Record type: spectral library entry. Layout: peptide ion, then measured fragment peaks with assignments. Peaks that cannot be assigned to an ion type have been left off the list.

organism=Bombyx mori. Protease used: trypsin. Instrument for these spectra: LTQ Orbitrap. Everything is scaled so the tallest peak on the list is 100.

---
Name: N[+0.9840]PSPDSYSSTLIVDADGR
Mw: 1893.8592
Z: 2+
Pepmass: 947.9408
peakList:
  418.2050: 31  # y_4+
  533.2322: 75  # y_5+
  632.3011: 99  # y_6+
  744.2881: 13  # b_7-H2O+
  745.3805: 86  # y_7+
  762.2960: 31  # b_7+
  789.3765: 14  # y_15-H2O++
  798.3831: 100  # y_15++
  832.8937: 18  # y_16-H2O++
  841.8992: 47  # y_16++
  849.3264: 20  # b_8+
  858.4700: 44  # y_8+
  890.4244: 16  # y_17++
  918.3521: 9  # b_9-H2O+
  1046.5505: 40  # y_10+
  1132.4781: 16  # b_11-H2O+
  1133.5815: 90  # y_11+
  1150.4926: 29  # b_11+
  1263.5787: 38  # b_12+
  1296.6489: 32  # y_12+
  1362.6488: 33  # b_13+
  1383.6788: 24  # y_13+
  1477.6763: 16  # b_14+
  1595.7605: 32  # y_15+
  1663.7368: 9  # b_16+
  1664.7384: 11  # b_16+ M+1
ID confidence: 99%